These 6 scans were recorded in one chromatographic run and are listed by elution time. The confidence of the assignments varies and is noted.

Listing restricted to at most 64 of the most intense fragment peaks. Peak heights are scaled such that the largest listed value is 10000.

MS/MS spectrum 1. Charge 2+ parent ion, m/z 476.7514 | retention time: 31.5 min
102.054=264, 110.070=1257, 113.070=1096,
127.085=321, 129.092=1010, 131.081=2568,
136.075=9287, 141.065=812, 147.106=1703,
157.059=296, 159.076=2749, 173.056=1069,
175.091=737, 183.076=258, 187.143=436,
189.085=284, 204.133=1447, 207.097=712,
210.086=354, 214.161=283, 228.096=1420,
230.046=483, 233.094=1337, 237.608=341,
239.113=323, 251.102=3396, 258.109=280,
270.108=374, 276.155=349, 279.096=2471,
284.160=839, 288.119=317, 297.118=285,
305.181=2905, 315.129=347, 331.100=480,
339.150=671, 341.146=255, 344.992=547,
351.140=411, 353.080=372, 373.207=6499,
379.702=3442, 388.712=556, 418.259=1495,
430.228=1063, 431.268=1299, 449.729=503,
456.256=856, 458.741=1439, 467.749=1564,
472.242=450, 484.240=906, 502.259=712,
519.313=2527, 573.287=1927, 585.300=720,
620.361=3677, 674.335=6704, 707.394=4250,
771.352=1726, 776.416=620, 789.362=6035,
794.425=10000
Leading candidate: GTSSTTITGK
How sure: very high, 99%
Modifications: none
Molecular formula: C38H69N11O17
Precursor neutral mass: 951.488 Da
Order taken from the database: G1-T2, T6-I7, G9-K10
Fragment matches: y2 204.133, y3 305.181, y5 519.313, y6 620.361, y7 707.394, y8 794.425, b2 159.076, y8-H2O 776.416, y8-H2O(2+) 388.712, b2-H2O 141.065, b3-H2O 228.096, b4-H2O 315.129, a2 131.081, prec-H2O(2+) 467.749, int. TITG 373.207

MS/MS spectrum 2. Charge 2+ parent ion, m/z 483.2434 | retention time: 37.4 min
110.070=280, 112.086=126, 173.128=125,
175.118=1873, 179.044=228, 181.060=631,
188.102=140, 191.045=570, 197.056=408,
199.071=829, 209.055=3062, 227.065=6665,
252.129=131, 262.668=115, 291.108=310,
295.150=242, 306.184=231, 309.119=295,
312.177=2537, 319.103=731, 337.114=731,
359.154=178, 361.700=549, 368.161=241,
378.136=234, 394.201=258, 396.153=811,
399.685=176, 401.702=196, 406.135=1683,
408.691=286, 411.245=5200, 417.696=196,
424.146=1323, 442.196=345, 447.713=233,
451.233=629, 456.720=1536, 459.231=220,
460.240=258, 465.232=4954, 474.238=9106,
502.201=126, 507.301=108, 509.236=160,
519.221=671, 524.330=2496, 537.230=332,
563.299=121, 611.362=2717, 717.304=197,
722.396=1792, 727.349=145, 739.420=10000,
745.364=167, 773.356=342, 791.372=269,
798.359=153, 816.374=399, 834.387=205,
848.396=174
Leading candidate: no confident match
Precursor neutral mass: 964.472 Da

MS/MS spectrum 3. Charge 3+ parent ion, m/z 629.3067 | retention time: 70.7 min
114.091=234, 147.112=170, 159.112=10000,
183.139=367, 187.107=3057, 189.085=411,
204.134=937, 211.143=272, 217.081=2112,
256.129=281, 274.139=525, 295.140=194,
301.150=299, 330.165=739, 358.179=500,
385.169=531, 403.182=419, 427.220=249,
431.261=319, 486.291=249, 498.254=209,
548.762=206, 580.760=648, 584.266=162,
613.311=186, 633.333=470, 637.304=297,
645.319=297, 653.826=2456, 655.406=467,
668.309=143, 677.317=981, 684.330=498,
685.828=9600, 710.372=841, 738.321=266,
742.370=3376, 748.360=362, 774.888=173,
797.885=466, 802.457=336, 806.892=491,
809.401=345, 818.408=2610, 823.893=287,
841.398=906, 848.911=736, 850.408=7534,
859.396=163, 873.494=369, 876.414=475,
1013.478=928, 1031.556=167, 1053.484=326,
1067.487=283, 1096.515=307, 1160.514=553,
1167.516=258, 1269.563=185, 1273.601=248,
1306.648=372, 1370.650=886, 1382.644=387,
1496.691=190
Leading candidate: VDSTIPFEFMMLVNDK
How sure: high, 85%
Runners-up: something else, very low, 15%
Modifications: none
Molecular formula: C85H132N18O26S2
Precursor neutral mass: 1884.898 Da
Order taken from the database: V1-T4, F7-F9, M11-D15
Fragment matches: y1 147.112, y7 850.408, y10 1273.601, y10(2+) 637.304, y11 1370.650, y11(2+) 685.828, y12(2+) 742.370, b4 403.182, b6 613.311, b10 1167.516, y3-H2O 358.179, y11-NH3(2+) 677.317, b4-H2O 385.169, b5-H2O 498.254, a2 187.107, a3 274.139, int. ST 189.085, int. IP 211.143

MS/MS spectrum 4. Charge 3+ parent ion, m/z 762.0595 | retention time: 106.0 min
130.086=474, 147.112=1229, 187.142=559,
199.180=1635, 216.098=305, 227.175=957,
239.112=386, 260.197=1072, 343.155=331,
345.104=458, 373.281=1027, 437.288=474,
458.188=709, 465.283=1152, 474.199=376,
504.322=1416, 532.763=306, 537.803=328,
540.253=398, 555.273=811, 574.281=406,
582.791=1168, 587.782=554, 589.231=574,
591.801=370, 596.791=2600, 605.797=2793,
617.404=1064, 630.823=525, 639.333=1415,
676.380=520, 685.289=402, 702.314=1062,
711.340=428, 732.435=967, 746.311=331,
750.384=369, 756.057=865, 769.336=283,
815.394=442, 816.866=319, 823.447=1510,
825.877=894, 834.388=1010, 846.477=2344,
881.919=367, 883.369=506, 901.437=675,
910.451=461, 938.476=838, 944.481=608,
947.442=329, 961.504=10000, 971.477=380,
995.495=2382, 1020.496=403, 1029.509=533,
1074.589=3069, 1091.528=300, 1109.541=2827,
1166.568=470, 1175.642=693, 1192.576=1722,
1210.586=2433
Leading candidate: IITHPNFNGNTLDNDIMLIK picked at isotope +1
How sure: high, 90%
Modifications: none
Molecular formula: C101H163N27O31S
Precursor neutral mass: 2283.157 Da (M+1 peak)
Order taken from the database: T3-H4, P5-N6, N8-N10
Fragment matches: y1 147.112, y2 260.197, y3 373.281, y3(2+) 187.142, y4 504.322, y5 617.404, y6 732.435, y7 846.477, y8 961.504, y9 1074.589, y9(2+) 537.803, y10 1175.642, b2 227.175, b4 465.283, b6 676.380, b7 823.447, y1-NH3 130.086, y8-NH3 944.481, y16-NH3(2+) 901.437, y18-NH3(2+) 1020.496, b10-NH3 1091.528, b11-NH3 1192.576, b11-NH3(2+) 596.791, b16-NH3(2+) 881.919, b17-NH3(2+) 947.442, a2 199.180, a4 437.288, prec-NH3(3+) 756.057, int. NT 216.098, int. TH 239.112, int. DND 345.104, int. LDND 458.188, int. NDIM 474.199

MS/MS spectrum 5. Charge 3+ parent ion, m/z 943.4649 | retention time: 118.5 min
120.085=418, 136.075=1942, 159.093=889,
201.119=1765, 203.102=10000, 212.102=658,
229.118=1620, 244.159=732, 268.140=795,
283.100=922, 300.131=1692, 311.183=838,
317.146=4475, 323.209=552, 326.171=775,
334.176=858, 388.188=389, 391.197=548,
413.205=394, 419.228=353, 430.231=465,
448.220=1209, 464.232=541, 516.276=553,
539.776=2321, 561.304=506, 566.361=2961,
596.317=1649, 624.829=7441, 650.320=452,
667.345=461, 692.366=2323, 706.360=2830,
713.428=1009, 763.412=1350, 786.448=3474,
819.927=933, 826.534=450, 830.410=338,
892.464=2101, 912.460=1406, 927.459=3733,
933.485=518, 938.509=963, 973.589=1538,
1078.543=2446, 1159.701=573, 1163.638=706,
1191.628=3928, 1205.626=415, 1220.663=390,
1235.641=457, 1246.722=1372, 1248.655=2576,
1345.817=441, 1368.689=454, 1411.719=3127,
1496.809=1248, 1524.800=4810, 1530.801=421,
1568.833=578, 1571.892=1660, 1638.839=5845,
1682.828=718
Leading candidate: no peptide assigned
Precursor neutral mass: 2827.373 Da

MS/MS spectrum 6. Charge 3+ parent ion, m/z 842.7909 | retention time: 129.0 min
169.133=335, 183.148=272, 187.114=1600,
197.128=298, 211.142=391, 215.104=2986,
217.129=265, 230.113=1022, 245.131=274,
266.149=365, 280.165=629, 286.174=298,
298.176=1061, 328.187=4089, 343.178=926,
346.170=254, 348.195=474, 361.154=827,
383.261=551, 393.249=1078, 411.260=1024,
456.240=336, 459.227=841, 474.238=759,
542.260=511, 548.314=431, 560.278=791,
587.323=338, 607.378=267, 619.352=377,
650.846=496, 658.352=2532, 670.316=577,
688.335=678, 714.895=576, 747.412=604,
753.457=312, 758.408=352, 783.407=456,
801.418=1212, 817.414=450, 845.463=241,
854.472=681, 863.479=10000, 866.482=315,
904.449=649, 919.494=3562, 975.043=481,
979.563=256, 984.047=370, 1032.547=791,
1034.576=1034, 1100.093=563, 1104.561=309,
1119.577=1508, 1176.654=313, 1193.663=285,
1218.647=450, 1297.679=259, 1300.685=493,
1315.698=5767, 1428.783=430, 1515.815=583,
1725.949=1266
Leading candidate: unknown
Precursor neutral mass: 2525.351 Da

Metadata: Protease for the digest: trypsin. Tandem mass spectra were obtained on LTQ Orbitrap Elite.